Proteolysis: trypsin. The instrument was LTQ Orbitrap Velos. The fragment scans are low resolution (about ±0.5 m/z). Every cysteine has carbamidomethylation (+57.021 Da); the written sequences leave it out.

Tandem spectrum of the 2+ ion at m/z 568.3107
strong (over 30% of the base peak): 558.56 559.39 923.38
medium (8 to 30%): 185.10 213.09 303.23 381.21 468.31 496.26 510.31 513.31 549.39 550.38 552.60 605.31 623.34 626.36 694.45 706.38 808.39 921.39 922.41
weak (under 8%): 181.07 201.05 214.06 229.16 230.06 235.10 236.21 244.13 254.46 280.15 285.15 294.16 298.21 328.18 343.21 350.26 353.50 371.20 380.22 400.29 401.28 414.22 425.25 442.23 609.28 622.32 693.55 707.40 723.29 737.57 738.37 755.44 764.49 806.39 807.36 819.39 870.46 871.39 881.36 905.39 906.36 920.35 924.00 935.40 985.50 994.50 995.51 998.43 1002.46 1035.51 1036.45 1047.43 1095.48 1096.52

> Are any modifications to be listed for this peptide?
Yes, the peptide carries a SILAC label on K10.

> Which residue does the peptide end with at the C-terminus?
K = lysine.

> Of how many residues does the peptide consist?
It contains 10 residues.

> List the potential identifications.
VLDNAIETEK[Label:2H(4)] (0.99)

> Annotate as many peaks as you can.
- 923.38: y8
- 559.39: p-18^2
- 623.34: y5
- 510.31: y4
- 694.45: y6
- 605.31: y5-18
- 808.39: y7
- 213.09: b2
- 496.26: b5-17
- 513.31: b5
- 185.10: a2
- 381.21: y3
- 303.23: y5-18^2
- 626.36: b6
- 328.18: b3
- 755.44: b7
- 609.28: b6-17
- 1036.45: y9
- 906.36: y8-17
- 442.23: b4
- 425.25: b4-17
- 905.39: y8-18
- 414.22: a4
- 985.50: b9
- 280.15: y2

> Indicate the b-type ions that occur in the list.
b2, b3, b4, b5, b6, b7 and b9.

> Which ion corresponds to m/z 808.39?
Ion y7 is the peak at m/z 808.39: the last 7 residues (NAIETEK), charge 1+.

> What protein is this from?
Spectrin beta chain, non-erythrocytic 1 (SPTBN1, Q01082), residues 293 to 302.

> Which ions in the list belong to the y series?
y2, y3, y4, y5, y6, y7, y8 and y9.